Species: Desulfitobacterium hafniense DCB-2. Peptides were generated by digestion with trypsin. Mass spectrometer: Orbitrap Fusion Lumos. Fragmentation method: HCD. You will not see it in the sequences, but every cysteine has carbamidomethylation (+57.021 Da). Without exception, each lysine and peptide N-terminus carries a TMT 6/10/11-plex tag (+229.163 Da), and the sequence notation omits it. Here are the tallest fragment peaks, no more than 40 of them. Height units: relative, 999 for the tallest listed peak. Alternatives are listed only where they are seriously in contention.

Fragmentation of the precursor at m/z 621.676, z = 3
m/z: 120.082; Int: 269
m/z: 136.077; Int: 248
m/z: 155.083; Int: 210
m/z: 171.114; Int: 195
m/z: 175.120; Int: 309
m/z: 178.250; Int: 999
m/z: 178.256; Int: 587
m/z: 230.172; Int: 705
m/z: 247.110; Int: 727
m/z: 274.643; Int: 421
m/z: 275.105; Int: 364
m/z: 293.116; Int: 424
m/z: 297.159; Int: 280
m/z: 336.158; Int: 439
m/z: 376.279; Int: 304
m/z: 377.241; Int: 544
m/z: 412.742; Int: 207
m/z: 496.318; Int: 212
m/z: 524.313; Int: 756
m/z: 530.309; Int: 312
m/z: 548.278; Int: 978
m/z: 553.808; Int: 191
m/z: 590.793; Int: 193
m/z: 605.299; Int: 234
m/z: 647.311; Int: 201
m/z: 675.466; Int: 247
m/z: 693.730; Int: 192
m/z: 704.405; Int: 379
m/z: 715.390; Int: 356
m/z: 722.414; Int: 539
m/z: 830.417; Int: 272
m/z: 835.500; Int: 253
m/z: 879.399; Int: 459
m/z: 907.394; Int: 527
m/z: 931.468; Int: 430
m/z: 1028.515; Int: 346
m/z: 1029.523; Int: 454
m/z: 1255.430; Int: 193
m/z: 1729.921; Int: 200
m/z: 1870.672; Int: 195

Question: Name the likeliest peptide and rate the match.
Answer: FFPTLPTDGQAGNIR
P(correct): 0.99

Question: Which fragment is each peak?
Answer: immonium F (120.082), y1 (175.120), tag ion (230.172), b1 (377.241), a2 (496.318), b2 (524.313), y5 (530.309), b4-H2O (704.405), y7 (715.390), b4 (722.414), y8 (830.417), b5 (835.500), y9 (931.468), y10 (1028.515)

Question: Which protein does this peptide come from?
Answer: Sigma54 specific transcriptional regulator, Fis family (Dhaf_0531, B8FUV2), residues 292 to 306.

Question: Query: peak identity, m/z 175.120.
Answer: Ion y1 is the peak at m/z 175.120: the last residue (R), charge 1+.

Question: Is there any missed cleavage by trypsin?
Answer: Zero.

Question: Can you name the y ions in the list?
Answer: y1, y5, y7, y8, y9 and y10.